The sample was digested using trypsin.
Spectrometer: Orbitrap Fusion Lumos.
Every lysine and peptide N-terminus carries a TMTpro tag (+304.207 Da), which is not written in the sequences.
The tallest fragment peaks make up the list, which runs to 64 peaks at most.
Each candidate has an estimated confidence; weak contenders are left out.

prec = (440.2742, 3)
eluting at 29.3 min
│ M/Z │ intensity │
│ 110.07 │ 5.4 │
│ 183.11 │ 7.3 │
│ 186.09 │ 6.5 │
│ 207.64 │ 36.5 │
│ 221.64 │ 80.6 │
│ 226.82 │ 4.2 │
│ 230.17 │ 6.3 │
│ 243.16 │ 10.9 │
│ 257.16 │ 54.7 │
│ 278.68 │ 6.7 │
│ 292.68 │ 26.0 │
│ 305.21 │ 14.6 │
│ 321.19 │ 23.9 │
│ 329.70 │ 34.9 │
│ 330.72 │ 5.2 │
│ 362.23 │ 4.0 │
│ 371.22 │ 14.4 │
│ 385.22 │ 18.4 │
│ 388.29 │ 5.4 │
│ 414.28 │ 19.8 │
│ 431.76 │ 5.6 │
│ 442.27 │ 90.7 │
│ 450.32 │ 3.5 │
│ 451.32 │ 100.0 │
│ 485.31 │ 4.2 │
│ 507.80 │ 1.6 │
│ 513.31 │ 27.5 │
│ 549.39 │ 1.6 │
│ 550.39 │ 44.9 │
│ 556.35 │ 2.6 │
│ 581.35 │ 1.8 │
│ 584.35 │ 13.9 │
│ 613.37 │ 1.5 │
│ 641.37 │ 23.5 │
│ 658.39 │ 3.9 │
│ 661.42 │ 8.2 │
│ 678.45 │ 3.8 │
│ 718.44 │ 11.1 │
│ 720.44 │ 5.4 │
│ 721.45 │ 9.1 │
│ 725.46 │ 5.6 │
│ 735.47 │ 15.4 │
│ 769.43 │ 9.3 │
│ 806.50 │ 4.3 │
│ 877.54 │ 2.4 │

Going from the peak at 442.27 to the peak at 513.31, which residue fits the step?
Observed difference: 71.04. Matching residue: alanine (A). Residue mass: 71.04.

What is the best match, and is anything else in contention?
HAAGQVK
Posterior probability: 99%

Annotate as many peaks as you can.
m/z 451.32: y1
m/z 550.39: y2
m/z 678.45: y3
m/z 735.47: y4
m/z 806.50: y5
m/z 877.54: y6
m/z 442.27: b1
m/z 221.64: b1²⁺
m/z 513.31: b2
m/z 257.16: b2²⁺
m/z 584.35: b3
m/z 292.68: b3²⁺
m/z 641.37: b4
m/z 321.19: b4²⁺
m/z 769.43: b5
m/z 385.22: b5²⁺
m/z 661.42: y3-NH3
m/z 718.44: y4-NH3
m/z 414.28: a1
m/z 485.31: a2
m/z 556.35: a3
m/z 613.37: a4
m/z 186.09: internal GQ
m/z 110.07: immonium H
m/z 305.21: whole tag

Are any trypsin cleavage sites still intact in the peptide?
No missed cleavages.

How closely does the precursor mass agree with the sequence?
Theoretical m/z 440.2744; mass error -0.5 ppm.

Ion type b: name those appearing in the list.
b1, b2, b3, b4 and b5.